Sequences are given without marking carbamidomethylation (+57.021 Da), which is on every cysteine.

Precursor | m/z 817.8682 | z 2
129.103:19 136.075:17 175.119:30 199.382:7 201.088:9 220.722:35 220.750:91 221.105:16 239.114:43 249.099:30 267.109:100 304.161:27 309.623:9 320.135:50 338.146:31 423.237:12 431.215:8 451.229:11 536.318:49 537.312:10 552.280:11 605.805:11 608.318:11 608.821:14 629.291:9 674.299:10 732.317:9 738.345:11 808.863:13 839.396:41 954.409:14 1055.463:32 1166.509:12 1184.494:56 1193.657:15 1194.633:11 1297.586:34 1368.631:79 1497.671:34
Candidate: HEAIETDTAAYEER
Assignment confidence: 99%
Also possible: nothing close
Chemical formula: C68H103N19O28
Precursor mass error: -0.1 ppm
Share of listed intensity explained: 67%
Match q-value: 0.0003
Neutral mass: 1633.722 Da
Interpreted peaks:
136.075 → imm. Y
175.119 → y1
201.088 → EA internal
239.114 → a2
249.099 → b2-H2O
267.109 → b2
304.161 → y2
320.135 → b3-H2O
338.146 → b3
423.237 → a4
451.229 → b4
738.345 → y6
808.863 → parent-H2O(2+)
839.396 → y7
954.409 → y8
1055.463 → y9
1166.509 → y10-H2O
1184.494 → y10
1297.586 → y11
1368.631 → y12
1497.671 → y13

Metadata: Proteolysis: trypsin. Fragment spectra were generated by HCD and measured on Q Exactive HF.